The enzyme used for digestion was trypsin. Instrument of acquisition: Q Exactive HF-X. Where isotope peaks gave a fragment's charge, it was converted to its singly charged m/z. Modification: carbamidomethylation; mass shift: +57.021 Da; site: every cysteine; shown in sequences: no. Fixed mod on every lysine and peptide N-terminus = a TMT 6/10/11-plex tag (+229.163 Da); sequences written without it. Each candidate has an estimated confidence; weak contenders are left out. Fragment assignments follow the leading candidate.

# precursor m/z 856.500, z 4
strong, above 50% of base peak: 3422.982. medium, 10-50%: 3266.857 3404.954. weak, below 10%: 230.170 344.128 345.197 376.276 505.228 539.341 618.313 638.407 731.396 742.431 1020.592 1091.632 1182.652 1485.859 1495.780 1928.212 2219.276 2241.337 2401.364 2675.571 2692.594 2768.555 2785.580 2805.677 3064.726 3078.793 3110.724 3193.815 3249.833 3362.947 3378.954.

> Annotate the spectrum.
376.276 [y1 +K], 539.341 [y2 +Y], 638.407 [y3 +V], 1091.632 [y7], 1928.212 [y12], 2241.337 [y15 +PTD], 2692.594 [y19], 2805.677 [y20 +L], 3078.793 [y22 +CI], 345.197 [b1 +D], 505.228 [b2 +C], 618.313 [b3 +I], 731.396 [b4 +L], 1182.652 [b8], 1495.780 [b11 +PTD], 2219.276 [b15], 2785.580 [b20], 2675.571 [y19-NH3], 2768.555 [b20-NH3], 3422.982 [p], 230.170 [intact tag]

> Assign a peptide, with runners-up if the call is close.
- DCILPPTRPTDKPLRLPLQDVYK (confidence 0.99)

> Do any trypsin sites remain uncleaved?
Total missed: 1 (after R15).

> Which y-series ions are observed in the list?
y1, y2, y3, y7, y12, y15, y19, y20 and y22.

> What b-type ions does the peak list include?
b1, b2, b3, b4, b8, b11, b15 and b20.